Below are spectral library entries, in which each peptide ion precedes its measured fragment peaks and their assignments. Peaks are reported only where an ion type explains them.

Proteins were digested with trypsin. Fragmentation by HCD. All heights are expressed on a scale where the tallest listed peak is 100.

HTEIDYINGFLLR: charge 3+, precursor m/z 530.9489
'102.055','4'(E immonium) '110.071','38'(H immonium) '120.081','44'(F immonium)
'136.076','90'(Y immonium) '158.093','4'(y1-NH3) '172.072','7'(NG internal)
'175.119','35'(y1) '177.102','5'(GF-CO internal) '199.181','4'(LL-CO internal)
'205.098','3'(GF internal) '227.176','5'(LL internal) '228.134','3'(IN internal)
'231.097','7'(TE internal) '239.114','22'(b2) '271.177','7'(y2-NH3)
'288.203','16'(y2) '318.181','4'(GFL internal) '319.141','13'(NGF internal)
'368.156','10'(b3) '384.261','4'(y3-NH3) '401.287','24'(y3)
'453.246','3'(a4) '481.241','12'(b4) '548.355','13'(y4)
'578.256','15'(b5-H2O) '596.268','71'(b5) '605.377','45'(y5)
'702.394','33'(y6-NH3) '719.421','100'(y6) '731.336','20'(a6)
'741.319','17'(b6-H2O) '759.331','43'(b6) '815.478','9'(y7-NH3)
'832.503','5'(y7) '844.421','3'(a7) '872.415','3'(b7)
Match probability: 99%